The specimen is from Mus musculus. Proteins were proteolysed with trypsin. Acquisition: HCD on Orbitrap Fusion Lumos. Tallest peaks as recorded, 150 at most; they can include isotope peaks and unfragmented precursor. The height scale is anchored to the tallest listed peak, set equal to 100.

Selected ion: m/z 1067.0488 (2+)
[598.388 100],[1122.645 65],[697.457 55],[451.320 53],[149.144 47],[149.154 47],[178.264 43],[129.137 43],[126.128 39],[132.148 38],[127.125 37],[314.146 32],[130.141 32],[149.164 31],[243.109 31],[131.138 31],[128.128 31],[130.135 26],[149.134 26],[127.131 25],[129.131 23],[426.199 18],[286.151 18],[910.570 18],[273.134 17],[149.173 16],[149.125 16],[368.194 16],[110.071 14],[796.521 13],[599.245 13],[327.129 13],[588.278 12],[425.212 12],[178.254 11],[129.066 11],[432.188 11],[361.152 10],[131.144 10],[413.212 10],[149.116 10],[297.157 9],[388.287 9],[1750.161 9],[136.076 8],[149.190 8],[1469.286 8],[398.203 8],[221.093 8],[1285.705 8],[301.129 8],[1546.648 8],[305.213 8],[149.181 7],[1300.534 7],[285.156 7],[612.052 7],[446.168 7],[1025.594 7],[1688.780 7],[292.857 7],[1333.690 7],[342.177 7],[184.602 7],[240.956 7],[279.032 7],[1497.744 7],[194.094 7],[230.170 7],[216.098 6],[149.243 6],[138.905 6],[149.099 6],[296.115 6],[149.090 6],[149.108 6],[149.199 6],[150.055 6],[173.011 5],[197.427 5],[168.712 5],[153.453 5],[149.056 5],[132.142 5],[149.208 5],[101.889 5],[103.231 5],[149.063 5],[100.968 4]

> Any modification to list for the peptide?
Yes, the peptide is modified: a TMTpro tag on K17.

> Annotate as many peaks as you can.
y1	451.320
y2	598.388
y3	697.457
y4	796.521
y5	910.570
y6	1025.594
y7	1122.645
y8	1285.705
b3	243.109
b4	314.146
b5	413.212
a4	286.151
int(NAV)	285.156
int(PDN)	327.129
int(NAVG)	342.177
int(PDNV)	426.199
Imm-Y	136.076
tag ion	305.213
tag reporter	126.128
tag reporter	127.125
tag reporter	127.131
tag reporter	128.128
tag reporter	129.131
tag reporter	129.137
tag reporter	130.135
tag reporter	130.141
tag reporter	131.138
tag reporter	131.144
tag reporter	132.142
tag reporter	132.148

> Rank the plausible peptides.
{"GANAVGYTNYPDNVVFK[TMTpro]": "99%"}

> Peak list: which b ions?
b3, b4 and b5.